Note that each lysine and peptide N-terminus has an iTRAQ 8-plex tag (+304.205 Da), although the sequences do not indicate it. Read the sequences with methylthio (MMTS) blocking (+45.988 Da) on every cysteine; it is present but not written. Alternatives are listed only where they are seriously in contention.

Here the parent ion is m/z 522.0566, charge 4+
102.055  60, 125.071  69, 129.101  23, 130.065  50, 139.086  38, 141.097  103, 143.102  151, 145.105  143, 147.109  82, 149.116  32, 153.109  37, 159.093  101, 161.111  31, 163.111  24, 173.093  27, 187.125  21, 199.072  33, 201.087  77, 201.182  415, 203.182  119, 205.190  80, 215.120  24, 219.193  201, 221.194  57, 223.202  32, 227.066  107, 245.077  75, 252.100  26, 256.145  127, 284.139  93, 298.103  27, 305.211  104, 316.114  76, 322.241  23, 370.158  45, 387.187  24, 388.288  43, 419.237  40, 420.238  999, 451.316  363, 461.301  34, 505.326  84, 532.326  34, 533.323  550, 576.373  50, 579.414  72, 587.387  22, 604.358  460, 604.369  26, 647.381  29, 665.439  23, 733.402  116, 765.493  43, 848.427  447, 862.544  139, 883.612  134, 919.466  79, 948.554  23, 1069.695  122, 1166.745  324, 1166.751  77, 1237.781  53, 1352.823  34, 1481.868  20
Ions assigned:
* 451.316 = y(1)
* 883.612 = y(2)
* 1069.695 = y(3)
* 1166.751 = y(4)
* 1237.781 = y(5)
* 1352.823 = y(6)
* 1481.868 = y(7)
* 420.238 = b(1)
* 533.323 = b(2)
* 604.358 = b(3)
* 733.402 = b(4)
* 848.427 = b(5)
* 919.466 = b(6)
* 505.326 = a(2)
* 173.093 = AE-CO internal
* 201.087 = AE internal
* 227.066 = ED-H2O internal
* 245.077 = ED internal
* 256.145 = PW-CO internal
* 284.139 = PW internal
* 298.103 = AED-H2O internal
* 316.114 = AED internal
* 102.055 = imm(E)
* 159.093 = imm(W)
* 305.211 = whole tag
Best candidate: DLAEDAPWKK (confident)
Mods: only the fixed ones
Theoretical neutral mass: 2084.2034 Da
Intensity explained: 61%
Bonds covered: 9 of 9
Measured neutral mass: 2084.197 Da
Residues the ladder does not order: none

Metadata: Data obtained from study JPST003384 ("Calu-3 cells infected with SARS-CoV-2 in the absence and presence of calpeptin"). Taxon: Homo sapiens. Sample details: strain: Calu-3; material: cells. Proteolysis: trypsin. Analysis was carried out on TripleTOF 5600.